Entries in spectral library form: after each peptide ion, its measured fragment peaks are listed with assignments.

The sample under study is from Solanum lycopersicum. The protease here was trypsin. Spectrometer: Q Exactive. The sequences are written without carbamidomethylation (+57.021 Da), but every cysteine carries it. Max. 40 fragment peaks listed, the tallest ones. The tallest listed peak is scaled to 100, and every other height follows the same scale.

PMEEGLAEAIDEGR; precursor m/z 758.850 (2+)
129.102 4
136.076 6
153.102 68
175.119 9 y1
201.106 89 a2
229.101 62 b2
232.140 23 y2
233.095 5 int ME-28
241.083 5 int EE-18
259.093 6 int EE
261.090 14 int ME
299.063 4
316.113 7 int EEG
321.156 6
330.149 4 a3
340.132 5 b3-18
358.143 49 b3
361.183 54 y3
390.134 6 int MEE
411.190 5
459.189 7 a4
476.211 18 y4
487.186 20 b4
544.208 10 b5
589.294 10 y5
629.297 21 a6
657.297 7 b6
660.331 43 y6
700.332 5
771.357 7 y7-18
789.372 42 y7
844.492 6
860.410 100 y8
973.491 26 y9
1030.516 93 y10
1141.554 11 y11-18
1159.559 60 y11
1270.590 18 y12-18
1288.601 92 y12
1419.643 38 y13
P(correct): 99%

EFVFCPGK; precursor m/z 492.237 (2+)
110.072 18
120.081 76 imm(F)
129.102 25 y1-18
130.087 8 y1-17
133.043 5 imm(C(cam))
136.076 7
147.113 19 y1
157.133 5
165.102 7
175.119 6
186.092 4
186.124 5 y2-18
199.180 3
204.134 18 y2
219.149 10 int FV-28
223.108 4
231.113 28 y4^2+
244.165 5
247.145 4 int FV
249.123 39 a2
259.108 5 b2-18
277.119 11 b2
283.177 6 y3-18
301.187 100 y3
308.107 9 int FC
330.181 4
358.175 7 b3-18
373.217 4
392.181 2
407.176 3 int VFC
443.206 7 y4-18
444.192 8 y4-17
461.218 29 y4
499.774 4
557.288 4
608.285 26 y5
707.356 15 y6
740.440 9
800.426 2
871.449 4
P(correct): 99%